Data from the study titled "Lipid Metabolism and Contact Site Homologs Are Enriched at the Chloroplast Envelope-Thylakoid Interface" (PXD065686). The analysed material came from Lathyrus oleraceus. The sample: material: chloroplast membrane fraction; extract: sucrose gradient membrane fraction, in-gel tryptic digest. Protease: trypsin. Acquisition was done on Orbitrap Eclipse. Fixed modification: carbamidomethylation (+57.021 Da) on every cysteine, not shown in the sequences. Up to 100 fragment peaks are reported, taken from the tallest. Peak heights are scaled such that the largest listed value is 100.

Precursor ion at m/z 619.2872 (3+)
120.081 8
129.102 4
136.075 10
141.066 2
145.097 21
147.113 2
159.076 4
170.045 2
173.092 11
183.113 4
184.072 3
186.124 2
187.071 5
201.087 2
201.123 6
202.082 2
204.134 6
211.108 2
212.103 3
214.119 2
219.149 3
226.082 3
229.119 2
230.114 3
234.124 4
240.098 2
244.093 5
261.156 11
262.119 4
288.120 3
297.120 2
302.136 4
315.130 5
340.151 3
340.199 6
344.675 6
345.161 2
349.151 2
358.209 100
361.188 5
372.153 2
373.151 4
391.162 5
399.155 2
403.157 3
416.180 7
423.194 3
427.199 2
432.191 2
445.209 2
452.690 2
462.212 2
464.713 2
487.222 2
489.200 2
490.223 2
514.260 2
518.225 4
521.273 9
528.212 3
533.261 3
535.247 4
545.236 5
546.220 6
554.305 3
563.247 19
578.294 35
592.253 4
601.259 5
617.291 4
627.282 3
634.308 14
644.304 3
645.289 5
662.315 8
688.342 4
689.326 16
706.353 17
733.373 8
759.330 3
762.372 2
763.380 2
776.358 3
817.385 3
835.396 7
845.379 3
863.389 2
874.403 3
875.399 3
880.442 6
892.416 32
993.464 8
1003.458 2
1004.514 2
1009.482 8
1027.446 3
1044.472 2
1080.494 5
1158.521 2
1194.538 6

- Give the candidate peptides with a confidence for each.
  TAENFVNSTGEQGYPGGK (0.99)

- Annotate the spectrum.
  147.11 -> y1, 204.13 -> y2, 261.16 -> y3, 358.21 -> y4, 521.27 -> y5, 578.29 -> y6, 706.35 -> y7, 835.40 -> y8, 892.42 -> y9, 993.46 -> y10, 1080.49 -> y11, 1194.54 -> y12, 173.09 -> b2, 302.14 -> b3, 416.18 -> b4, 563.25 -> b5, 662.32 -> b6, 776.36 -> b7, 863.39 -> b8, 129.10 -> y1-H2O, 186.12 -> y2-H2O, 340.20 -> y4-H2O, 689.33 -> y7-NH3, 817.39 -> y8-H2O, 874.40 -> y9-H2O, 875.40 -> y9-NH3, 399.16 -> b4-NH3, 545.24 -> b5-H2O, 546.22 -> b5-NH3, 644.30 -> b6-H2O, 645.29 -> b6-NH3, 759.33 -> b7-NH3, 845.38 -> b8-H2O, 1003.46 -> b10-H2O, 145.10 -> a2, 141.07 -> internal TG-H2O, 159.08 -> internal TG, 184.07 -> internal NS-H2O, 187.07 -> internal GE, 201.09 -> internal AE, 202.08 -> internal NS, 212.10 -> internal PGG, 214.12 -> internal VN, 226.08 -> internal EN-H2O, 234.12 -> internal NF-CO, 244.09 -> internal EN, 262.12 -> internal NF, 288.12 -> internal TGE, 297.12 -> internal AEN-H2O, 315.13 -> internal AEN, 349.15 -> internal QGY, 361.19 -> internal NFV, 372.15 -> internal GEQG, 373.15 -> internal ENF-H2O, 391.16 -> internal ENF, 120.08 -> immonium F, 136.08 -> immonium Y

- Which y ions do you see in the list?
  y1, y2, y3, y4, y5, y6, y7, y8, y9, y10, y11 and y12.

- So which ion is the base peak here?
  The ion observed at m/z 358.209 is y4. It represents the last 4 residues (PGGK), charge 1+.